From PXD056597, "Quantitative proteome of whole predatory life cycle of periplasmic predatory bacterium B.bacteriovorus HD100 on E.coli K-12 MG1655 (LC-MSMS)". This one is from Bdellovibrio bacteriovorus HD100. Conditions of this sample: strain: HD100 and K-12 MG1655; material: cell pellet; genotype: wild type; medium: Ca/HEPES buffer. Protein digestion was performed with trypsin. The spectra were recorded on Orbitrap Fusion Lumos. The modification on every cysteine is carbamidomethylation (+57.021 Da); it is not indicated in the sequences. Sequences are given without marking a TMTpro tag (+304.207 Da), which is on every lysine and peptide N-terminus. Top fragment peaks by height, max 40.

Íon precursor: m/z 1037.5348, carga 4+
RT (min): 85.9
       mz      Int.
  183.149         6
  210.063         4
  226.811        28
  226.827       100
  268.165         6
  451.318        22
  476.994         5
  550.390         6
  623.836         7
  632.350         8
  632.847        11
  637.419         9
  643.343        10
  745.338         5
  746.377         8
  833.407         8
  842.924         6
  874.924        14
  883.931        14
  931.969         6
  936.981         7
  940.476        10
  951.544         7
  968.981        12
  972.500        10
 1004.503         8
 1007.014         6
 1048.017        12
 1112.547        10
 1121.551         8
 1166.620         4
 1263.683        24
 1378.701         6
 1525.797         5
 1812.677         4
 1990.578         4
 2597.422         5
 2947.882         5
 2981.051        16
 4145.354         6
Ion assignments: y1 +K (451.318) | y2 +V (550.390) | y3 +S (637.419) | y6 +GEQ (951.544) | y8 +NT (1166.620) | y9 +P (1263.683) | y9(2+) (632.350) | y10 +D (1378.701) | y11 +F (1525.797) | b10(2+) (746.377) | b12(2+) +SS (833.407) | b13(2+) +T (883.931) | b14(2+) +I (940.476) | b15(2+) +G (968.981) | b16(2+) +A (1004.503) | b17(2+) +S (1048.017) | b18(2+) +F (1121.551) | y9-NH3(2+) (623.836) | b13-H2O(2+) (874.924) | b14-NH3(2+) (931.969) | b18-H2O(2+) (1112.547) | int PIG (268.165) | int PIGLFD (643.343) | y9(2+) M+1 (632.847)
Assignment: EM[+15.9949]RPQSVEVDSSTIGASFPIGLFDPNTGEQSVK 99%
PTMs: oxidation on M2
Elemental formula: C168[13C]14H290N42[15N]4O61S
Matched intensity: 51%
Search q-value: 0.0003
From protein: FHA domain-containing protein (Bd0472, Q6MQJ4)
Position in protein: 306-338
Residues the ladder does not order: E1-D10, P19-L22, N26-T27, G28-Q30